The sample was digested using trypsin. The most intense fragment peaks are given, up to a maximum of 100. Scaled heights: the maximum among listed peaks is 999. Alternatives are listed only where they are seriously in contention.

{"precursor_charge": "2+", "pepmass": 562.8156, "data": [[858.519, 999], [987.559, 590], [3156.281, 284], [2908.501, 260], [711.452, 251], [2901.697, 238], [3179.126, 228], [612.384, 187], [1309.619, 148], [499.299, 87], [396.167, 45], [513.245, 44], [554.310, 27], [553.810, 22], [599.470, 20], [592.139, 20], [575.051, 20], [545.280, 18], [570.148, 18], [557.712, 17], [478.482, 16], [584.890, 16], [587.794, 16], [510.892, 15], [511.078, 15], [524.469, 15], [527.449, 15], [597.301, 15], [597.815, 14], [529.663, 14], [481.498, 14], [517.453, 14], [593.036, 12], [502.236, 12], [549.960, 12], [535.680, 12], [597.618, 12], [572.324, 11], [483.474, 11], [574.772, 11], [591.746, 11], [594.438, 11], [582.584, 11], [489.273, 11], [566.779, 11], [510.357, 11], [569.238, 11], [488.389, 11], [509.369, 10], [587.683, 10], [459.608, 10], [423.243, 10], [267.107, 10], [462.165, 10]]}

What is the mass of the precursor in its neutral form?
1123.617 Da, which is the difference m/z − 1.00728 multiplied by 2.

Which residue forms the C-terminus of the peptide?
Residue: arginine (R).

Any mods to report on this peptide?
Nope.

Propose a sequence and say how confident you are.
1) HEFVLGGLPR: firm, 99%

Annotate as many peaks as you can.
267.107 [b2]; 396.167 [b3-H2O]; 489.273 [EFVL internal]; 499.299 [y5]; 513.245 [b4]; 553.810 [prec-H2O^2]; 554.310 [prec-H2O^2 isotope]; 612.384 [y6]; 711.452 [y7]; 858.519 [y8]; 987.559 [y9]

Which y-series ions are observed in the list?
y5, y6, y7, y8 and y9.

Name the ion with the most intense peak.
The ion observed at m/z 858.519 is y8. It represents the last 8 residues (FVLGGLPR), charge 1+.

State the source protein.
Probable glycine dehydrogenase (decarboxylating) subunit 2 (gcvPB, Q186L4), residues 380 to 389.